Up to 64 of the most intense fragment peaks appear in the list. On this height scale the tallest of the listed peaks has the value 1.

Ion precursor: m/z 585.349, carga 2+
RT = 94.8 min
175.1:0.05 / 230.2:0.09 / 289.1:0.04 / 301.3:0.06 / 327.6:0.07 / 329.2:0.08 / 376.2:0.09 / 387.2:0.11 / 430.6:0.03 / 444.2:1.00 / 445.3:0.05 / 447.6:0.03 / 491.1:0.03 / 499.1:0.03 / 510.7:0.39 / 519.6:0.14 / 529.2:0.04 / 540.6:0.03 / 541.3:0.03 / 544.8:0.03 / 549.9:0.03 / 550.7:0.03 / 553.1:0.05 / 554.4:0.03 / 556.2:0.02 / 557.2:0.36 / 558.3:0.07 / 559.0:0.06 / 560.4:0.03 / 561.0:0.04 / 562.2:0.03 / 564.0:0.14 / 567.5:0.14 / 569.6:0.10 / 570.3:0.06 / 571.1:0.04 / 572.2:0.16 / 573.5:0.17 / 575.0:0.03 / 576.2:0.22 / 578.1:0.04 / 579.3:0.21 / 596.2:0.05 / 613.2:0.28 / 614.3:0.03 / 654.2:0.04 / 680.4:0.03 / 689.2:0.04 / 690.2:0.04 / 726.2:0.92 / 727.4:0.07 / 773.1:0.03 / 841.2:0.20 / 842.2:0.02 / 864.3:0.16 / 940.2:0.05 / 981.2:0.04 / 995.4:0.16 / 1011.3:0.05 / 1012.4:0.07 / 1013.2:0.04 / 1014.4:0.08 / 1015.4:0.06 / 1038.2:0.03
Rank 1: [TMT6plex]-VDIPPLMR, 0.99
PTMs: a TMT 6/10/11-plex tag on the N-terminus
Molecular formula: C50[13C]4H93N12[15N]O13S
Calculated mass: 1168.6841 Da
Share of listed intensity explained: 55%
Bonds covered: 6 of 7
Protein: TBC domain-containing protein kinase-like protein (Tbck, Q8BM85)
Measured neutral mass: 1168.683 Da
Fragment matches: {"175.1": "y1", "613.2": "y5", "726.2": "y6", "841.2": "y7", "329.2": "b1", "444.2": "b2", "557.2": "b3", "654.2": "b4", "864.3": "b6", "995.4": "b7", "499.1": "y4-NH3", "596.2": "y5-NH3", "529.2": "a3", "576.2": "precursor-H2O²⁺", "445.3": "b2 13C", "558.3": "b3 13C", "614.3": "y5 13C", "727.4": "y6 13C", "842.2": "y7 13C"}

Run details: Sample: Mus musculus. The protein sample was treated with trypsin for digestion. The peptide ions were fragmented by CID. Fragment masses are of low resolution, good to about 0.5 m/z.